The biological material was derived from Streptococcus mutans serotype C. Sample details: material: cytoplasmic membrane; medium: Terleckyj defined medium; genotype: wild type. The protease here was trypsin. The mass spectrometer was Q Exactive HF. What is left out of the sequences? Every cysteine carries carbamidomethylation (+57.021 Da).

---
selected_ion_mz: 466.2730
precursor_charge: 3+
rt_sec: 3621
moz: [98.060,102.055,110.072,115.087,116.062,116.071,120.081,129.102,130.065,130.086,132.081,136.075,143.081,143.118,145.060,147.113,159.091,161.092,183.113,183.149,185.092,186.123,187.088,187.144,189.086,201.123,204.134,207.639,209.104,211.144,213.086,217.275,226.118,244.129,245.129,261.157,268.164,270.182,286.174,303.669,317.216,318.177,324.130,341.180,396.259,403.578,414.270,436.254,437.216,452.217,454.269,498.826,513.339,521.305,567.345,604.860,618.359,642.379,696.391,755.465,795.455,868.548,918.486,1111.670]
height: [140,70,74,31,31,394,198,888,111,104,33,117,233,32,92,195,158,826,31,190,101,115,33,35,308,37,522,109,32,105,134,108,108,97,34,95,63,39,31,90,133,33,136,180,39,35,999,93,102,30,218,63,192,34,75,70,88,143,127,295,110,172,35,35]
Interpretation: TSPDKLLEVPLGK
Estimated confidence: confident
Mods: none; Chemical formula: C63H109N15O20; Precursor error: -0.1 ppm; Explained intensity: 67%; Cleavages seen: 11 of 12; Source protein: DNA translocase FtsK (IGS65_000610, A0AAX1K2U6); Residues: 435-447; Taxon: Streptococcus mutans; Measured neutral mass: 1395.797 Da; Stretches of unproven order: T1-S2
Labelled peaks: imm(E) 102.055 | y1-H2O 129.102 | y1-NH3 130.086 | y1 147.113 | a2 161.092 | PL-CO internal 183.149 | SP internal 185.092 | y2-H2O 186.123 | b2 189.086 | y2 204.134 | y4²⁺ 207.639 | PL internal 211.144 | PD internal 213.086 | DK internal 244.129 | PLG internal 268.164 | y3 317.216 | PDK internal 341.180 | y4-H2O 396.259 | y11³⁺ 403.578 | y4 414.270 | y9²⁺ 498.826 | y5 513.339 | PDKLL internal 567.345 | y11²⁺ 604.860 | y6 642.379 | PDKLLE internal 696.391 | y7 755.465 | y8 868.548 | y10 1111.670